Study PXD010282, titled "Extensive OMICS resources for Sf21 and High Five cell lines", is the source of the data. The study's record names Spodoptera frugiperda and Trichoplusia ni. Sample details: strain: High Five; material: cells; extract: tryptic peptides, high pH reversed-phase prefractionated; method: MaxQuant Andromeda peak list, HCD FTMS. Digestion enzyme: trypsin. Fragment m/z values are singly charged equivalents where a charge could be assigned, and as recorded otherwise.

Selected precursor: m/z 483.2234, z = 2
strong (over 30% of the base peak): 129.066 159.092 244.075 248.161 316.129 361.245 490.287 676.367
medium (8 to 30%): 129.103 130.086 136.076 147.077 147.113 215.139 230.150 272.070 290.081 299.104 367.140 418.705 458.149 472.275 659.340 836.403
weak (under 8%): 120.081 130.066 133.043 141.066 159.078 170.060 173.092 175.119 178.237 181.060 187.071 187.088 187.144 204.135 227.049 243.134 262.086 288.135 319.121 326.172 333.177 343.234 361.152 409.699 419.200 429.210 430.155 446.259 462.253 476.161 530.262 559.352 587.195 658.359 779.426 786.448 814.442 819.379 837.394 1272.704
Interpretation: EC(+57.02)WEITK - very high
Modified residues: carbamidomethylation on C2; Monoisotopic mass: 964.4324 Da; Matched intensity: 71%; Backbone bonds with an ion: 6 of 6; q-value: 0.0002; Precursor neutral mass: 964.432 Da
Annotation: 676.367 = y5, 248.161 = y2, 159.092 = imm W, 490.287 = y4, 361.245 = y3, 316.129 = int WE, 272.070 = b2-H2O, 147.113 = y1, 472.275 = y4-H2O, 458.149 = b3-H2O, 659.340 = y5-NH3, 129.103 = y1-H2O, 290.081 = b2, 230.150 = y2-H2O, 836.403 = y6, 130.086 = y1-NH3, 418.705 = y6++, 215.139 = int IT, 476.161 = b3, 587.195 = b4-H2O, 530.262 = int WEIT, 658.359 = y5-H2O, 262.086 = a2, 288.135 = int WE-CO, 133.043 = imm C(cam), 409.699 = y6-H2O++, 243.134 = int EI, 343.234 = y3-H2O, 819.379 = y6-NH3, 187.144 = int IT-CO